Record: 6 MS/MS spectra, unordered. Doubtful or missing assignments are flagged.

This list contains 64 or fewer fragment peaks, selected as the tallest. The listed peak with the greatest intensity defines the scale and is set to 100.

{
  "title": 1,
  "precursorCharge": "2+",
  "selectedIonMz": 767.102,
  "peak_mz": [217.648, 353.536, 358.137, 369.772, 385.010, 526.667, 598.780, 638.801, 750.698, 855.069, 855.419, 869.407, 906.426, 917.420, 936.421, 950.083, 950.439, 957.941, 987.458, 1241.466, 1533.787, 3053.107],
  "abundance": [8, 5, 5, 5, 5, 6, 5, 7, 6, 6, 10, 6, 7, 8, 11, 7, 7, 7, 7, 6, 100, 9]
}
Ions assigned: no assignments
Assignment: not identified
Precursor neutral mass: 1532.189 Da

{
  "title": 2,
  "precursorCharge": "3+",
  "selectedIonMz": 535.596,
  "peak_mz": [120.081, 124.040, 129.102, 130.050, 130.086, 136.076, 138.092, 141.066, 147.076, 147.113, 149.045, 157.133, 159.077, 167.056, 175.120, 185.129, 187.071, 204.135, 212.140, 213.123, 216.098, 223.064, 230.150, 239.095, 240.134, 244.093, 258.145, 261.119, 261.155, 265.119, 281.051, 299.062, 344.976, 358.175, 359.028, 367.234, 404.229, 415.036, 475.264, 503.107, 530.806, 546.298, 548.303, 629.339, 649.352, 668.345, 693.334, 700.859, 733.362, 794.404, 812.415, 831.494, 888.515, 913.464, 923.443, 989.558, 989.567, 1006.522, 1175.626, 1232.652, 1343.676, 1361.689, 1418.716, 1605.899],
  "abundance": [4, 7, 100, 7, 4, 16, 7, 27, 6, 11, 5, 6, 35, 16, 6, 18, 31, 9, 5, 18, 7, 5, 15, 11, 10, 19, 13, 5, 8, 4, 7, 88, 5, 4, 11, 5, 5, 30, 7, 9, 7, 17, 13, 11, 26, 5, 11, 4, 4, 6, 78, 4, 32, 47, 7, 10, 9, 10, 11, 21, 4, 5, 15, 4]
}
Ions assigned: 175.120 [y1]; 404.229 [y4]; 475.264 [y5]; 546.298 [y6]; 693.334 [y7]; 629.339 [y7-CH4SO]
Assignment: GDKEGNTPLM[Oxidation]AAASAR [70%]
Precursor neutral mass: 1603.766 Da

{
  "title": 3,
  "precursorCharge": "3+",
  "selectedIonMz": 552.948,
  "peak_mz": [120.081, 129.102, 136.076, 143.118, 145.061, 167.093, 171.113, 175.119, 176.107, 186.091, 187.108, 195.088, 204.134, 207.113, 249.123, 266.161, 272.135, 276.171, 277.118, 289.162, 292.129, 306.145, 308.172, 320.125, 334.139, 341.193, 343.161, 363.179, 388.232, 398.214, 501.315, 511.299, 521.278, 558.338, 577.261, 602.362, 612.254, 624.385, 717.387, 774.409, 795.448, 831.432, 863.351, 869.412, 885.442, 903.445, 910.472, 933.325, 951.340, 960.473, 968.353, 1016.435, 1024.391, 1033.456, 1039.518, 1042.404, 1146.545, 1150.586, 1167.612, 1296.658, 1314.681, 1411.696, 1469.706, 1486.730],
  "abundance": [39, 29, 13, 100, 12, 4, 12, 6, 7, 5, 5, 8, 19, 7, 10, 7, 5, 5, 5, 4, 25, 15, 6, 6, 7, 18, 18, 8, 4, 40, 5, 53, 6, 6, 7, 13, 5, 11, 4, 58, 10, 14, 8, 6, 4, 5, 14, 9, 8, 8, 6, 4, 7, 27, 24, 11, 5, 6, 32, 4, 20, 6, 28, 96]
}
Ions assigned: 910.472 [b9]; 1039.518 [b10]; 129.102 [y1-H2O]; 1411.696 [y14-NH3]
Assignment: NNPQGKSIAEATDPSK [30%]
Precursor neutral mass: 1655.822 Da

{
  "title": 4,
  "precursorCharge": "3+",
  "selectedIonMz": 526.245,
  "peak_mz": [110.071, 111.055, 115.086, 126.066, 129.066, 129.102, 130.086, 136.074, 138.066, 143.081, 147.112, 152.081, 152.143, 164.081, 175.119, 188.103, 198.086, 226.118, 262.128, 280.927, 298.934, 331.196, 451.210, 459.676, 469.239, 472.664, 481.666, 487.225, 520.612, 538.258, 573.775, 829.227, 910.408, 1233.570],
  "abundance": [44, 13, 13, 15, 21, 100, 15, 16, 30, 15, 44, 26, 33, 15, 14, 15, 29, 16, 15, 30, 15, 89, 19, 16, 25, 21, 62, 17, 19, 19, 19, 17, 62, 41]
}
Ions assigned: 147.112 [y1]; 331.196 [y3]; 538.258 [y10++]; 573.775 [y11++]; 1233.570 [y12]; 129.102 [y1-H2O]; 130.086 [y1-NH3]; 198.086 [b2-H2O]; 188.103 [a2]
Assignment: NTQSAANKDNSDPSK [90%]
Matched intensity: 39% | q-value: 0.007 | Protein match: Peptidase family M28 (SAMN05444388_102191, A0A1M5IP66) | Precursor neutral mass: 1575.713 Da

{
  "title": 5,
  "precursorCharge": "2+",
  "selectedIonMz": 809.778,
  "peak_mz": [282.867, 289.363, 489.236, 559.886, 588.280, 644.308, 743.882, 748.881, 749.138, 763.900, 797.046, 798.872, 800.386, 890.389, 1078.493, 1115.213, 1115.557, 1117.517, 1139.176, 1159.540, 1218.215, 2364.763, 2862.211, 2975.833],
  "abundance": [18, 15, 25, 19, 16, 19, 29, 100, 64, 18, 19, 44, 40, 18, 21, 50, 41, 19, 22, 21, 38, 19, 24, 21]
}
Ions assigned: no assignments
Assignment: no confident match
Precursor neutral mass: 1617.541 Da

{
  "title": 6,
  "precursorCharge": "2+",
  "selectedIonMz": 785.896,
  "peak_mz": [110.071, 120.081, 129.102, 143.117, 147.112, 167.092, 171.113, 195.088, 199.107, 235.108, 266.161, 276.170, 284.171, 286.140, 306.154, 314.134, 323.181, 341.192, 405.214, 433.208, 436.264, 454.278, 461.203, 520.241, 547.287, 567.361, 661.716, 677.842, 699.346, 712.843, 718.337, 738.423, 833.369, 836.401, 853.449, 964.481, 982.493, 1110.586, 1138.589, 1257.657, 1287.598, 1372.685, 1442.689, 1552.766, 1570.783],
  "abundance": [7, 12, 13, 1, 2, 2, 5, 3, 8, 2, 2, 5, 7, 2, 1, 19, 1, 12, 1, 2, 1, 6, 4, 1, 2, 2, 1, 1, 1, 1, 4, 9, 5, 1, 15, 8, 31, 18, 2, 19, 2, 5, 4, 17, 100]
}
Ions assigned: no assignments
Assignment: unassigned
Precursor neutral mass: 1569.777 Da

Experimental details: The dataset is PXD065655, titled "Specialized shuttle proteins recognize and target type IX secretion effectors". The sample was obtained from Flavobacterium johnsoniae. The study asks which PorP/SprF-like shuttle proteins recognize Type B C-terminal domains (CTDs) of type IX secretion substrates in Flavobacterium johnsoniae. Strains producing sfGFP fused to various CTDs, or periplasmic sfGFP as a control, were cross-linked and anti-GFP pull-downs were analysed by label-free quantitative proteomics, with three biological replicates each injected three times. Proteolysis: trypsin. Instrument of acquisition: Q Exactive Plus. The software merged each recognised isotope cluster into one peak at charge 1.